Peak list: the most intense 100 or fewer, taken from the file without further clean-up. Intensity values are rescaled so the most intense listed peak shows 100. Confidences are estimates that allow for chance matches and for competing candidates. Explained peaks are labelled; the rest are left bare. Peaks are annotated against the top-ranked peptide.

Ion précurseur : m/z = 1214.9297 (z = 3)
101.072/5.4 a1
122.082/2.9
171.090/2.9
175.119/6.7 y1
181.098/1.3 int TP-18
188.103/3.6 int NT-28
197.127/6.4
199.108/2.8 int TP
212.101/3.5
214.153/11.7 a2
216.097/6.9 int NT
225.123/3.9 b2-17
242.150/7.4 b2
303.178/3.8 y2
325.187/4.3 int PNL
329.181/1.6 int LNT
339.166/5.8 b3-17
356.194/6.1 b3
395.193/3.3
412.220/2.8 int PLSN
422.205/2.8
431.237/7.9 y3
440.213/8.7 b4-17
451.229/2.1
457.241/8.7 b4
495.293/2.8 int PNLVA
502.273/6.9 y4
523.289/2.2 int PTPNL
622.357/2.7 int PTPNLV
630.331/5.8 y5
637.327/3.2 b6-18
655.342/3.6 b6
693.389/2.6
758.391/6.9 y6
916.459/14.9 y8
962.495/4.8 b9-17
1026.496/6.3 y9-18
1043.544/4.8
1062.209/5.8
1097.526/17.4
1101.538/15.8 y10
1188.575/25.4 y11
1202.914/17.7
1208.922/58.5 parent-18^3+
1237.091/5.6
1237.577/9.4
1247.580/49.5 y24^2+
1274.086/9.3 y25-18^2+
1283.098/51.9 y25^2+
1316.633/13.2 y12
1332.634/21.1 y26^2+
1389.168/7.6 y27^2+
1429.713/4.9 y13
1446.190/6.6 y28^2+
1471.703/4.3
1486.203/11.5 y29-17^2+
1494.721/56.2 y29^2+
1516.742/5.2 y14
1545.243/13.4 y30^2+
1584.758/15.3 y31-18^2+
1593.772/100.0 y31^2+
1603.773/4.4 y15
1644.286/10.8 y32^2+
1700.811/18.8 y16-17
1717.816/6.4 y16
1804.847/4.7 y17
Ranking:
1) QLNTPTPNLVAPSDTGPLSNSSLQSGQGTQQAQQR with a sodium ion in place of a proton (+21.982 Da); the site is not settled (probable, 90%)
Precursor neutral mass: 3641.767 Da

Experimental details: The sample was sourced from Arabidopsis thaliana. Conditions of this sample: strain: Col-0; extract: GFP-Trap immunoprecipitate, on-bead tryptic digest. Enzymatic digestion was performed using trypsin. Measurements were performed with Orbitrap Exploris 480 as the instrument.